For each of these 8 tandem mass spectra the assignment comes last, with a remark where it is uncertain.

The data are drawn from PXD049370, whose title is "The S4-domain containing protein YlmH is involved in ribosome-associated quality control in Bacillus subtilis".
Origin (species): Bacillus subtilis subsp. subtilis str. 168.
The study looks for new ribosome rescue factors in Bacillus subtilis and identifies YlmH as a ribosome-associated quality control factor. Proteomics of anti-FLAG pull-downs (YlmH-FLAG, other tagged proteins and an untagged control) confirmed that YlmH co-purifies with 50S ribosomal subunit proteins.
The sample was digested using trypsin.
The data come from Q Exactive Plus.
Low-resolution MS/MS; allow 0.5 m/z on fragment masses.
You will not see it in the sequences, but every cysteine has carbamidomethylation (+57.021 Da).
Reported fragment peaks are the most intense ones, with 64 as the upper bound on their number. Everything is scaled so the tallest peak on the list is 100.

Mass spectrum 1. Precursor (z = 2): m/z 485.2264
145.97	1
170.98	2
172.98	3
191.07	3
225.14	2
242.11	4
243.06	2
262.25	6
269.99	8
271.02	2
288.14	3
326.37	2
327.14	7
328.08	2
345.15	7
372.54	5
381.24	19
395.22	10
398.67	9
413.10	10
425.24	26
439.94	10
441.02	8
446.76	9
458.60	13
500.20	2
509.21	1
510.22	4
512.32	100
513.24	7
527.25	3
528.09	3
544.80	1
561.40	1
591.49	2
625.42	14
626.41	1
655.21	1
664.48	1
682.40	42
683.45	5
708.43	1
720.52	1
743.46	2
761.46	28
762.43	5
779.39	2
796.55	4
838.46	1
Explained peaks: 262.25 is y2, 288.14 is b2, 327.14 is b3-H2O, 345.15 is b3, 398.67 is y7^2+, 425.24 is y3, 512.32 is y4, 513.24 is y4 isotope, 527.25 is b5-H2O, 625.42 is y5, 626.41 is y5 isotope, 682.40 is y6, 683.45 is y6 isotope, 796.55 is y7
Possible identities:
- (ac)-MNGLSYSR [65%]

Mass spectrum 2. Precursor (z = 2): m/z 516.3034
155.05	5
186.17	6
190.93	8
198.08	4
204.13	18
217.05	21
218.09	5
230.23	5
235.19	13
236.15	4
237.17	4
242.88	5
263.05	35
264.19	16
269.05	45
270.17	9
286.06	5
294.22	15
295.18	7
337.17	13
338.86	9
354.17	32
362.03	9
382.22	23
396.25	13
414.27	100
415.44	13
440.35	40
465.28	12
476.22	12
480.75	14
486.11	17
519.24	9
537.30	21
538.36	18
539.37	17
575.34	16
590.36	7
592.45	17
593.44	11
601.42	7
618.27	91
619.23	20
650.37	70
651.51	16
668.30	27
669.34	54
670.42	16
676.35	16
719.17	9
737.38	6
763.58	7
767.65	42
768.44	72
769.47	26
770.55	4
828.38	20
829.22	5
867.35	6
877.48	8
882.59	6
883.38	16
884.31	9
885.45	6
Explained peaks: 155.05 is b2, 186.17 is y2-H2O, 204.13 is y2, 269.05 is b3, 354.17 is a4, 382.22 is b4, 396.25 is y4-H2O, 414.27 is y4, 415.44 is y4 isotope, 519.24 is b5, 590.36 is a6, 601.42 is b6-NH3, 618.27 is b6, 619.23 is b6 isotope, 650.37 is y6, 651.51 is y6 isotope, 763.58 is y7, 828.38 is b8, 829.22 is b8 isotope, 877.48 is y8, 885.45 is b9
Possible identities:
- (+26)-AGNIHVPIGK [50%]

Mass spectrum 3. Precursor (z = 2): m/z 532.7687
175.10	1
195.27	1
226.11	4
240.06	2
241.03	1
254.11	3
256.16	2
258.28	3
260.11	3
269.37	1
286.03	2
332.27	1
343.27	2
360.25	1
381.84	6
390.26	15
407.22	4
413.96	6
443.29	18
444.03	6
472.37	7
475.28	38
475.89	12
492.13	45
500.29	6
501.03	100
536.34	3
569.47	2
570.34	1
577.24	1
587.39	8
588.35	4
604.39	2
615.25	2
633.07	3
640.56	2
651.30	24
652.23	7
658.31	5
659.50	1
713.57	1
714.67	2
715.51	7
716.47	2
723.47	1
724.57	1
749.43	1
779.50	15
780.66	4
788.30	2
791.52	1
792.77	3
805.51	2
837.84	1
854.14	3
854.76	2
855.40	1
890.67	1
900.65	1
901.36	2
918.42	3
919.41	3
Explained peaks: 258.28 is a3, 260.11 is y2, 390.26 is y6^2+ or y3-NH3, 407.22 is y3, 475.28 is y8^2+, 536.34 is y4, 651.30 is y5, 652.23 is y5 isotope, 658.31 is b6, 659.50 is b6 isotope, 779.50 is y6, 780.66 is y6 isotope, 901.36 is b8-NH3, 918.42 is b8
Possible identities:
- N(deam)GIKDEM(ox)IK [98%]
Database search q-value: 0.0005

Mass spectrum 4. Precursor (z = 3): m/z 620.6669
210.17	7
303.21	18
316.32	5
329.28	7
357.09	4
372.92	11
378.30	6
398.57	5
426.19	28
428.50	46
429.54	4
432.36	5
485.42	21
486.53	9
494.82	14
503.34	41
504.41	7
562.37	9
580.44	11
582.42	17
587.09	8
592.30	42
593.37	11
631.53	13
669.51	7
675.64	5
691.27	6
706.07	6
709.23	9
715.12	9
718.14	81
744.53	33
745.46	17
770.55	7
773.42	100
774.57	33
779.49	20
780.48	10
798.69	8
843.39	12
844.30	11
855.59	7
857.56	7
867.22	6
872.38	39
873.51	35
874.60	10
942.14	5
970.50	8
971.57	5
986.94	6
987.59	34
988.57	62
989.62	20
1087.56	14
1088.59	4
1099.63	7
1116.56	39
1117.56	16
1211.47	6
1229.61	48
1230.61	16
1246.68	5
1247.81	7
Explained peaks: 303.21 is y3, 316.32 is y6^2+, 372.92 is y7^2+, 426.19 is b3, 432.36 is y4, 503.34 is y5, 504.41 is y5 isotope, 582.42 is a5, 592.30 is b5-H2O, 631.53 is y6, 669.51 is y12^2+, 706.07 is b12-H2O^2+, 715.12 is b12^2+, 718.14 is y13^2+, 744.53 is y7, 770.55 is b13-H2O^2+, 773.42 is b6, 779.49 is b13^2+, 857.56 is b15^2+, 872.38 is b7, 987.59 is b8, 988.57 is y9, 989.62 is y9 isotope, 1087.56 is y10, 1088.59 is y10 isotope, 1099.63 is b9-NH3, 1116.56 is b9, 1117.56 is b9 isotope, 1229.61 is b10, 1230.61 is b10 isotope
Possible identities:
- (ac)-RNLPSYVDELKAEGVK [85%]
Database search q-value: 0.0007

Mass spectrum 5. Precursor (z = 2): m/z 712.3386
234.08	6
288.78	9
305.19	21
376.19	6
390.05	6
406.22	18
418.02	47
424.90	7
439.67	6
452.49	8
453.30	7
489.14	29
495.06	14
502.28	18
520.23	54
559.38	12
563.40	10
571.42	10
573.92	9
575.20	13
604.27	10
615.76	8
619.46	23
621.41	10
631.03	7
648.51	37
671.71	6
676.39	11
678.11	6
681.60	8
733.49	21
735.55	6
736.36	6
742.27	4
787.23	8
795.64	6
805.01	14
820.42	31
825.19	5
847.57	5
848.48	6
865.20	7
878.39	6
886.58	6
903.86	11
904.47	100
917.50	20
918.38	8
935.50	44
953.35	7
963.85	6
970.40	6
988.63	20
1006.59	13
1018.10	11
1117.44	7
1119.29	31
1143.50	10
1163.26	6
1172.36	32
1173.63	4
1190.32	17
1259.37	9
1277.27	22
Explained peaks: 234.08 is y2, 305.19 is y3, 390.05 is a3, 406.22 is y4, 418.02 is b3, 489.14 is b4, 502.28 is y5-H2O, 520.23 is y5, 559.38 is y11-H2O^2+, 604.27 is b5, 619.46 is y6, 733.49 is y7, 787.23 is b7-H2O, 820.42 is y8, 886.58 is b8-H2O, 904.47 is b8, 917.50 is y9-H2O, 918.38 is y9-H2O isotope, 935.50 is y9, 1006.59 is y10, 1117.44 is y11-H2O, 1119.29 is b10, 1173.63 is b11-NH3, 1190.32 is b11
Possible identities:
- (fo)-FIEADSNVNTASK [90%]
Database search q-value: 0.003

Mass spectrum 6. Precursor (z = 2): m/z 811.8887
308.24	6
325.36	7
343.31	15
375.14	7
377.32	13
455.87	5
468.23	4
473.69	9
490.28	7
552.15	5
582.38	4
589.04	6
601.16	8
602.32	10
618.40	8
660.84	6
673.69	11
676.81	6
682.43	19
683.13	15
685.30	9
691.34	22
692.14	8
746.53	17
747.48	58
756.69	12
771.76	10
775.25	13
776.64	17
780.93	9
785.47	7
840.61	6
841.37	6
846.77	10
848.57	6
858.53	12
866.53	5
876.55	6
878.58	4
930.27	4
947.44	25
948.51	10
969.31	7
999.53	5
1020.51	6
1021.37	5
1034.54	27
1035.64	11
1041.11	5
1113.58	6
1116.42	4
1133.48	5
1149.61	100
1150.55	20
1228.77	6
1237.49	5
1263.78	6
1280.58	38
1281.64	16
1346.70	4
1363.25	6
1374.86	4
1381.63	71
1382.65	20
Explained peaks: 325.36 is b3-H2O, 343.31 is b3, 377.32 is y3, 490.28 is y4, 618.40 is y5, 682.43 is y12-H2O^2+, 691.34 is y12^2+, 746.53 is y13-H2O^2+, 747.48 is y6, 848.57 is a8, 858.53 is b8-H2O, 876.55 is b8, 947.44 is y8, 948.51 is y8 isotope, 1034.54 is y9, 1035.64 is y9 isotope, 1116.42 is b10-NH3, 1133.48 is b10, 1149.61 is y10, 1150.55 is y10 isotope, 1228.77 is b11-H2O, 1280.58 is y11, 1281.64 is y11 isotope, 1381.63 is y12, 1382.65 is y12 isotope
Possible identities:
- LQTMN(deam)STVEQLSDR [99%]
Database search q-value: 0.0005

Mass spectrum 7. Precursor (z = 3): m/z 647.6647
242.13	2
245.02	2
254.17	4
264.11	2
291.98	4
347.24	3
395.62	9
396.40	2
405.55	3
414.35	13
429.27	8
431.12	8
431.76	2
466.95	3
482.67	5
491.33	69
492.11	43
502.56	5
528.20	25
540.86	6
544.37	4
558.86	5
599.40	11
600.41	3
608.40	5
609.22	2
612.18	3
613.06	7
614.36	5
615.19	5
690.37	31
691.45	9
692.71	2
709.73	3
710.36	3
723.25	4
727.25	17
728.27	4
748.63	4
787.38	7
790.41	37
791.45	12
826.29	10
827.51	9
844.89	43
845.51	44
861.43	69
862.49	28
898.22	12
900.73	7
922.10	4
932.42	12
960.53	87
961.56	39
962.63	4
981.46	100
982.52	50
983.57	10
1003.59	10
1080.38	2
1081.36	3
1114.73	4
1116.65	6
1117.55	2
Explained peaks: 347.24 is y3, 395.62 is b6^2+, 414.35 is y7^2+, 431.12 is b7^2+, 491.33 is y9^2+, 528.20 is b4, 540.86 is y10^2+, 599.40 is a5 or b16^3+, 690.37 is y6, 691.45 is y6 isotope, 790.41 is b6, 791.45 is b6 isotope, 861.43 is b7, 862.49 is b7 isotope, 898.22 is b16^2+, 960.53 is b8, 961.56 is b8 isotope, 981.46 is y9, 982.52 is y9 isotope
Possible identities:
- (fo)-REDVVYAVPGHPFVAEK [75%]

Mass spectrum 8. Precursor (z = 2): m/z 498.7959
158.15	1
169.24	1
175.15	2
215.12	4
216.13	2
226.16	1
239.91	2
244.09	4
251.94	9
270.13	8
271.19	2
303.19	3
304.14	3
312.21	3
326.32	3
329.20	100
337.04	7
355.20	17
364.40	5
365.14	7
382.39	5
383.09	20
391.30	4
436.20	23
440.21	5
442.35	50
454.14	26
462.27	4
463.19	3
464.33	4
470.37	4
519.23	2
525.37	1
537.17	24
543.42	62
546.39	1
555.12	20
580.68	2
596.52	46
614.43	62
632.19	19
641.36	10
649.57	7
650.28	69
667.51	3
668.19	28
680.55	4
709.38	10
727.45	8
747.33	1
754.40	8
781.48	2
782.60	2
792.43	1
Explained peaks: 175.15 is y1, 215.12 is y2-NH3, 251.94 is b3-H2O, 270.13 is b3, 312.21 is y3-NH3, 329.20 is y3, 355.20 is a4, 364.40 is y7^2+, 365.14 is b4-H2O, 383.09 is b4, 436.20 is b5-H2O, 442.35 is y4, 454.14 is b5, 537.17 is b6-H2O, 543.42 is y5, 555.12 is b6, 614.43 is y6, 650.28 is b7-H2O, 668.19 is b7, 709.38 is y7-H2O, 727.45 is y7
Possible identities:
- (ac)-GGLIATLPGR [60%]